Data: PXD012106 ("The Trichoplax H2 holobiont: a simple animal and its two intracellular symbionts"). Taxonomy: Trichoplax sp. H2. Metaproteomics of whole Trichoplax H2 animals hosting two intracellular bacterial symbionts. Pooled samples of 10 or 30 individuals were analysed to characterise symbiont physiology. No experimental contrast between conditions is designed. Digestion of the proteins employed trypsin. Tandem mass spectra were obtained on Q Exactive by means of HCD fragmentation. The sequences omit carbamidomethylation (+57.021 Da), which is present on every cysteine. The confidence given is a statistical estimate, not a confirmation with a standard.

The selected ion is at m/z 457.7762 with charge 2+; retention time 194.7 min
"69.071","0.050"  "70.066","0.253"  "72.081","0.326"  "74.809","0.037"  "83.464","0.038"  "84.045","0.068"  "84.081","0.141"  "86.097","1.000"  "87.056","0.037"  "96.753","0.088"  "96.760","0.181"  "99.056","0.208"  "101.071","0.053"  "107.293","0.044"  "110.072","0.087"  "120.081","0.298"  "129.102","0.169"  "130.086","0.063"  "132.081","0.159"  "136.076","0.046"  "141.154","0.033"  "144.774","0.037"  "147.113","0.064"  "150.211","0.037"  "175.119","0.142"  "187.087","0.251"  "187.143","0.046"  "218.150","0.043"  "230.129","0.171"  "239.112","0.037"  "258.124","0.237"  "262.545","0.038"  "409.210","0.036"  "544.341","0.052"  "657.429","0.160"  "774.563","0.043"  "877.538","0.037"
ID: AWLLNVAK - confident
PTMs: none; Elemental formula: C44H71N11O10; Precursor mass error: -0.8 ppm; Explained intensity: 51%; Bonds covered: 4 of 7; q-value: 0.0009; Order not shown by the fragments: A1-W2, L4-V6
Interpreted peaks: 72.081: V immonium, 84.081: K-NH3 immonium, 86.097: L/I immonium, 87.056: N immonium, 129.102: y1-H2O, 130.086: y1-NH3, 147.113: y1, 218.150: y2, 230.129: a2, 258.124: b2, 544.341: y5, 657.429: y6